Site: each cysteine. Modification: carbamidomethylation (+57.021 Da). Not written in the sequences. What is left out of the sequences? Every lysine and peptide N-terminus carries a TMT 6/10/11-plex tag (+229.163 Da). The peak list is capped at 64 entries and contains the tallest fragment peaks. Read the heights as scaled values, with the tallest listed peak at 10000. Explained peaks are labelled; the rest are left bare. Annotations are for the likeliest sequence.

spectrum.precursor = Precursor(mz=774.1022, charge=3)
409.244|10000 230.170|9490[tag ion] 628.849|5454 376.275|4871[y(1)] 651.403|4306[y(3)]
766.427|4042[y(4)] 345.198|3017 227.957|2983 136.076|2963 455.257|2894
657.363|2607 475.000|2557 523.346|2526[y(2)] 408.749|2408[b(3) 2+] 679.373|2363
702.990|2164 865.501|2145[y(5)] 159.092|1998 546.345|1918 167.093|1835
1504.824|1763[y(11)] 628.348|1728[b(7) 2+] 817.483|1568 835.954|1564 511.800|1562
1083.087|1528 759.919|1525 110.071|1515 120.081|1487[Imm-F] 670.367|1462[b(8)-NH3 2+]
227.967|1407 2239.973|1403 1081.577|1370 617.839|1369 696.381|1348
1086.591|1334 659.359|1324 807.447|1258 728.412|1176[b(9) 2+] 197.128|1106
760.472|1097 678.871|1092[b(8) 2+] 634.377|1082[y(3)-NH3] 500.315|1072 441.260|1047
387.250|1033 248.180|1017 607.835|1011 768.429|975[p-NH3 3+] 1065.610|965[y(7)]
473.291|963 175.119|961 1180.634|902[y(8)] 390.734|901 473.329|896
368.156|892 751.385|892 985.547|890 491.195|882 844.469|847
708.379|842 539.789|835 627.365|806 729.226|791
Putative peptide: NKDPLNDTVVDQFK [0.90]
PTMs: only the fixed ones
Precursor error: -8.4 ppm
Backbone bonds with an ion: 9 of 13
Measured neutral mass: 2319.285 Da
Order taken from the database: N1-D3, P4-N6

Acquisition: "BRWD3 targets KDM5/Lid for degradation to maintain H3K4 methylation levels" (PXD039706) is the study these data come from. Organism of origin: Drosophila melanogaster. The sample: material: embryos; time: 18-24 h after egg laying; extract: anti-HA immunoprecipitation; mixed conditions: BRWD3-HA IP and Oregon-R control IP, 3 replicates each. Digestion was done with trypsin. Fragment spectra were generated by HCD and measured on Orbitrap Fusion.